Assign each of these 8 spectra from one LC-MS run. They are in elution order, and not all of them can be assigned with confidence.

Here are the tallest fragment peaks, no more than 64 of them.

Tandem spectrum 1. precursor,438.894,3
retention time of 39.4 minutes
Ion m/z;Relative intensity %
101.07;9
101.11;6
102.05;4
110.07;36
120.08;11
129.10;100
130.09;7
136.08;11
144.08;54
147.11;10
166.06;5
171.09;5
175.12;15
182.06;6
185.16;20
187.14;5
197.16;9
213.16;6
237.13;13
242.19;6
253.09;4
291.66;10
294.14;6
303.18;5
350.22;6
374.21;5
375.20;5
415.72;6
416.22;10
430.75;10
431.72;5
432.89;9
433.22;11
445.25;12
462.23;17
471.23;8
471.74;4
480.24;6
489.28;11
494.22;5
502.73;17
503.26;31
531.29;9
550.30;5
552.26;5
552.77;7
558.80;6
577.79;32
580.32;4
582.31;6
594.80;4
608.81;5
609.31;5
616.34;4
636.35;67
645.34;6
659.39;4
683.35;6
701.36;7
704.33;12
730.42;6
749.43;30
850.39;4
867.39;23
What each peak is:
y_1+ +R	175.12
y_2+ +Q	303.18
y_3+ +A	374.21
y_4+ +A	445.25
y_5+ +H	582.31
y_5++	291.66
y_7++ +TF	415.72
y_8++ +E	480.24
b_8++	471.23
a_1+	101.07
precursor-H2O+++	432.89
immonium E	102.05
immonium H	110.07
immonium F	120.08
precursor-H2O+++ M+1	433.22
Top hit: QNIETFHAAQR 0.90
Mods: none | Monoisotopic mass: 1313.6476 Da

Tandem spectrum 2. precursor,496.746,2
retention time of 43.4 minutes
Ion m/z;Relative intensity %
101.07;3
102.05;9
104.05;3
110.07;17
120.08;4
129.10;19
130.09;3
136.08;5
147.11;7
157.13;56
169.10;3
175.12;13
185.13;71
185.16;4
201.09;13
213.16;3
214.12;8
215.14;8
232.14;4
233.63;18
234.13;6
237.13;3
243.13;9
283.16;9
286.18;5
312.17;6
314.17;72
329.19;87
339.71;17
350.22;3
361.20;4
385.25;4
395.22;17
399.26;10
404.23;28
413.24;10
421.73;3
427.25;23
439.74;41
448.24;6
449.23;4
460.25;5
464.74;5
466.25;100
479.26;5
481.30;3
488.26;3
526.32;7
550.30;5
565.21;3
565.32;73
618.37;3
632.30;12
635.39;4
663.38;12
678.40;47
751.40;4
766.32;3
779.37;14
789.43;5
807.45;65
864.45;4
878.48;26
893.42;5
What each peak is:
y_1+ +R	175.12
y_4+ +STP	460.25
y_6+ +GD	632.30
y_7+ +F	779.37
y_8+ +N	893.42
b_2+ +VN	214.12
immonium F	120.08
Top hit: VNFGDSTPR 0.90
Mods: none | Monoisotopic mass: 991.4723 Da
Probably co-isolated: LAELVHPGR [z=2] - b_2+ 185.13, y_2+ 232.14, b_3+ 314.17, y_3+ 329.19, b_4+ 427.25, y_4+ 466.25, y_5+ 565.32, b_6+ 663.38, y_6+ 678.40, y_7+ 807.45, y_8+ 878.48

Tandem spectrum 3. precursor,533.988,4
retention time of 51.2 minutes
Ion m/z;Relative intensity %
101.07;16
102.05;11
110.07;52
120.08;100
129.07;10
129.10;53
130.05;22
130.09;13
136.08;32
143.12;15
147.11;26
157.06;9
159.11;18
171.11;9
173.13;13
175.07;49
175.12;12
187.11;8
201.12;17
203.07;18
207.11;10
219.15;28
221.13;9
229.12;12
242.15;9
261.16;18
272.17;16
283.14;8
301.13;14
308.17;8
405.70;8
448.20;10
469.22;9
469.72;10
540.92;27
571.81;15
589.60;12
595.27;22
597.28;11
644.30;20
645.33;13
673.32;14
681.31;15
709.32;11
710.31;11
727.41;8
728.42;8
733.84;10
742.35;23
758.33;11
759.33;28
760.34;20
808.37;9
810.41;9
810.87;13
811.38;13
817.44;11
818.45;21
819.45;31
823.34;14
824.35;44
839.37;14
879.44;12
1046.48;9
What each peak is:
y_1+ +K	147.11
y_2+ +N	261.16
y_6++	405.70
y_12++	742.35
y_13++ +H	810.87
y_13+++	540.92
y_14+++ +Y	595.27
y_15+++ +F	644.30
b_2+ +DS	203.07
y_1-H2O+	129.10
y_1-NH3+	130.09
y_10-NH3++	597.28
y_12-NH3++	733.84
a_2+	175.07
int(FYH)	448.20
immonium Q	101.07
immonium H	110.07
immonium F	120.08
immonium Y	136.08
Top hit: DSFYHC(cam)LQNSAHQFHNK 0.90
Mods: carbamidomethylation on C6 | Monoisotopic mass: 2131.9283 Da

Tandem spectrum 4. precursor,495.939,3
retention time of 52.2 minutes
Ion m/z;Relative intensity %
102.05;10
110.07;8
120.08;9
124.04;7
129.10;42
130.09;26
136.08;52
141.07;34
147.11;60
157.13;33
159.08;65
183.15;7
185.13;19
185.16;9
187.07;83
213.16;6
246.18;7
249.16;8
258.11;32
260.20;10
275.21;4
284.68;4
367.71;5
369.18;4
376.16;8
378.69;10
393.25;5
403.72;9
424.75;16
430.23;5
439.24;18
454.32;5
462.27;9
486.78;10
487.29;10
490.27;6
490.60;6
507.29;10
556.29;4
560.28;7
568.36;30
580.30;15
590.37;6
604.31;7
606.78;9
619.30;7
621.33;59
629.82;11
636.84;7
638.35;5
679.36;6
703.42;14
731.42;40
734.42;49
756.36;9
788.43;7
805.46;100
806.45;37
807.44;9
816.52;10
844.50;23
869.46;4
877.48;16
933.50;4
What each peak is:
y_4+	490.27
y_5+ +E	619.30
y_6+ +H	756.36
y_6++	378.69
y_7+ +I	869.46
y_9++ +EL	556.29
y_10++ +F	629.82
y_11++ +V	679.36
immonium E	102.05
immonium H	110.07
immonium F	120.08
Top hit: KVFELIHEESVR 0.90
Mods: none | Monoisotopic mass: 1484.7987 Da
Probably co-isolated: GEALNNFVK [z=2] - y_1+ 147.11, b_2+ 187.07, y_2+ 246.18, b_3+ 258.11, y_3+ 393.25, y_4+ 507.29, y_5+ 621.33, y_6+ 734.42, y_7+ 805.46

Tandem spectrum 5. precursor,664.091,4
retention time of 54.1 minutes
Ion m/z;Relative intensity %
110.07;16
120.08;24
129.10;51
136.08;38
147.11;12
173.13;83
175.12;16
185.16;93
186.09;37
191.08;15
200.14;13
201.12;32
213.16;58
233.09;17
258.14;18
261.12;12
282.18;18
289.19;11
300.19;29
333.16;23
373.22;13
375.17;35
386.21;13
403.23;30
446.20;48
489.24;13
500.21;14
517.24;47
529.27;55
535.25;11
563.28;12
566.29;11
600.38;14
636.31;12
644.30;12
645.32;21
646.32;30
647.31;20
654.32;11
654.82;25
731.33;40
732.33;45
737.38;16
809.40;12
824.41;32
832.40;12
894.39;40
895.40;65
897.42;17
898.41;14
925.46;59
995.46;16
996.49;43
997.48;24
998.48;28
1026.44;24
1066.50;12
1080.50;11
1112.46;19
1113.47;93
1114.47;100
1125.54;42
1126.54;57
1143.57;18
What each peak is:
y_1+ +R	175.12
y_3+ +PN	386.21
y_11++	636.31
y_23+++	809.40
y_21-H2O++	1126.54
immonium H	110.07
immonium F	120.08
immonium Y	136.08
Top hit: KVGVTTSVSVDHATPAAFYAHQPNR 0.60
Probably co-isolated: VLSMYSDPEQR [z=2] - b_2+ 213.16, b_3+ 300.19, y_4+ 529.27, y_5+ 644.30, y_6+ 731.33, y_7+ 894.39, y_9+ 1112.46

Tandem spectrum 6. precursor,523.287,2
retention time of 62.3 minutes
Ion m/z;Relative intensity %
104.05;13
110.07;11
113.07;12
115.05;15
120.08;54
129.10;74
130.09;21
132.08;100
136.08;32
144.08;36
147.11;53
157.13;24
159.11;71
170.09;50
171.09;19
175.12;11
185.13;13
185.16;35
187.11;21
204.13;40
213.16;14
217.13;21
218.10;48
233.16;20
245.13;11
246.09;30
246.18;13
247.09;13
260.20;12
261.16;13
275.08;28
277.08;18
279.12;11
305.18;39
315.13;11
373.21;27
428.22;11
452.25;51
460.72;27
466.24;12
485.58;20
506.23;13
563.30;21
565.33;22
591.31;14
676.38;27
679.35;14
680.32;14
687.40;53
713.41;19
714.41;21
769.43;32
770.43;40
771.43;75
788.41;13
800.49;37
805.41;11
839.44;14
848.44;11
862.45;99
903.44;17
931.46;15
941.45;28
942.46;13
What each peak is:
y_1+ +K	147.11
y_2+ +I	260.20
y_6+	687.40
y_7+ +I	800.49
b_2+ +NM	246.09
y_1-H2O+	129.10
y_1-NH3+	130.09
a_2+	218.10
immonium M	104.05
Top hit: NMIAQDIIK 0.90
Mods: none | Monoisotopic mass: 1044.5638 Da
Probably co-isolated: NC(cam)GFIFTGK [z=2] - y_2+ 204.13, b_2+ 275.08, y_3+ 305.18, y_4+ 452.25, y_5+ 565.33, y_7+ 769.43

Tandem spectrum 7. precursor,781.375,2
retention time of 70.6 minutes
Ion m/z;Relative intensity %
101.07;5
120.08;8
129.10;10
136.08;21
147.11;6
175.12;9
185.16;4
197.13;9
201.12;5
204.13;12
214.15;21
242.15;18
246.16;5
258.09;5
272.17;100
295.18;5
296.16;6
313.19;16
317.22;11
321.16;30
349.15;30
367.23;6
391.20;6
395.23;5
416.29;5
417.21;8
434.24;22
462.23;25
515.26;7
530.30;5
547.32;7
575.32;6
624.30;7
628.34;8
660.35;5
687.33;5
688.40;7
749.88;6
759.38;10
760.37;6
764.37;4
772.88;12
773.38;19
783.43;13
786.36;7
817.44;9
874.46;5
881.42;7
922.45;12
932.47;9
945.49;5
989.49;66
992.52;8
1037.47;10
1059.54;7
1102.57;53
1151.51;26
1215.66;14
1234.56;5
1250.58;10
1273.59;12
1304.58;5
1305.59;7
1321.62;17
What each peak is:
y_1+ +R	175.12
y_2+ +P	272.17
y_4+ +QD	515.26
y_5+ +I	628.34
b_3+ +(pyro)-QLA	296.16
b_4+ +V	395.23
b_6+ +ND	624.30
a_2+	197.13
a_4+	367.23
immonium Q	101.07
immonium Y	136.08
Top hit: (pyro)-QLAVNDYM(ox)IQDPR 0.90
Mods: cyclisation to pyroglutamate on the N-terminus and oxidation on M8 | Monoisotopic mass: 1560.7242 Da

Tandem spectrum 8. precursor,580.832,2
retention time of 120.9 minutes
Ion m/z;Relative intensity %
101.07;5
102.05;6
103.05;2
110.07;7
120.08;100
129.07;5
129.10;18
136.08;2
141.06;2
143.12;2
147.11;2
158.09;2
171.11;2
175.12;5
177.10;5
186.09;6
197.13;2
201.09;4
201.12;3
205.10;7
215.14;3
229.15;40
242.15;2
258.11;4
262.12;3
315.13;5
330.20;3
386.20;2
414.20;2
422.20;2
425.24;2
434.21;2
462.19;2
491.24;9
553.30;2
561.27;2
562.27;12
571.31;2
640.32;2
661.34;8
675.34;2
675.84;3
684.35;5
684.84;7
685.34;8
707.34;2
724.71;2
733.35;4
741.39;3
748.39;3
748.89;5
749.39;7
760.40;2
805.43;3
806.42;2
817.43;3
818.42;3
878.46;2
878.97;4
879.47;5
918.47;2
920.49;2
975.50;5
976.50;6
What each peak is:
y_2+ +PL	229.15
y_3+ +T	330.20
b_5+	571.31
b_5-H2O+	553.30
a_1+	102.05
a_2+	215.14
int(SL)	201.12
int(LQ)	242.15
immonium Q	101.07
immonium F	120.08
Top hit: ELQSLLFTPL 0.90
Mods: none | Monoisotopic mass: 1159.6489 Da
Probably co-isolated: FGGAEVFIKPASHGTGVVAGGAMR [z=4] - y_1+ 175.12, b_2+ 205.10, b_3+ 262.12, y_5+ 491.24, b_6+ 561.27, y_7+ 661.34, y_9+ 817.43, y_11+ 975.50

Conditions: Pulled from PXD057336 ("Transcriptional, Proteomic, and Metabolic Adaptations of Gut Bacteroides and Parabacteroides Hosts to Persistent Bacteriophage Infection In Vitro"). Enzyme: trypsin. Spectra from Orbitrap Exploris 480, fragmentation method HCD.